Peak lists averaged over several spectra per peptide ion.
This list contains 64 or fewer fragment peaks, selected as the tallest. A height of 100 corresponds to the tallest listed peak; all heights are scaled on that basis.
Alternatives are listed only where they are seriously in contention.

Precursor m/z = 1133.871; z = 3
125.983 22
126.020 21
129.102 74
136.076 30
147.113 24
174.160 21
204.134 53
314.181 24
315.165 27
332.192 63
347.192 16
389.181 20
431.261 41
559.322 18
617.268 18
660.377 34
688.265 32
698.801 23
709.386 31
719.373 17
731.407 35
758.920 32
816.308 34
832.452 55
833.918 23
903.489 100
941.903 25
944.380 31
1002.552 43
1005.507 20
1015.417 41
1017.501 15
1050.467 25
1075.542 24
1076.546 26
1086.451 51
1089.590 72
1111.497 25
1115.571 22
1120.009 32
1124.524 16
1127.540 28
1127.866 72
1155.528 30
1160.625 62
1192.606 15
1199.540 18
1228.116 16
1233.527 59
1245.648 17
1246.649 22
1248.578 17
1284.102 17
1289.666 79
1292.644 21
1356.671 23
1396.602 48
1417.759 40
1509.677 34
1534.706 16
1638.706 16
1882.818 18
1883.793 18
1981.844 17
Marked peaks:
m/z 147.113: y1+ +K
m/z 204.134: y2+ +G
m/z 332.192: y3+ +Q
m/z 431.261: y4+ +V
m/z 559.322: y5+ +Q
m/z 731.407: y7+ +AT
m/z 832.452: y8+ +T
m/z 903.489: y9+ +A
m/z 1002.552: y10+ +V
m/z 1089.590: y11+ +S
m/z 1160.625: y12+ +A
m/z 1289.666: y13+ +E
m/z 1417.759: y14+ +K
m/z 709.386: y14++
m/z 758.920: y15++ +V
m/z 1192.606: y22++
m/z 1228.116: y23++ +A
m/z 1292.644: y24++ +Q(deam)
m/z 1356.671: y25++ +Q
m/z 1017.501: y28+++ +NSH
m/z 688.265: b6+
m/z 1883.793: b16+
m/z 1199.540: b21++
m/z 1534.706: b28++
m/z 129.102: y1-H2O+
m/z 314.181: y3-H2O+
m/z 315.165: y3-NH3+
m/z 1111.497: b19-H2O++
m/z 1127.866: prec-H2O+++
m/z 136.076: Y immonium
Top hit: YGENSHQQ(deam)AAFYIEEN(deam)VKEASVATATQVQGK, probability 95%
Calculated monoisotopic mass: 3398.5903 Da
Intensity explained: 57%
Species: Escherichia coli
Stretches of unproven order: Y1-E3, N4-H6, A10-N16, A25-T26

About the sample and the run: Organism: Escherichia coli. The technique used to fragment the peptides was HCD.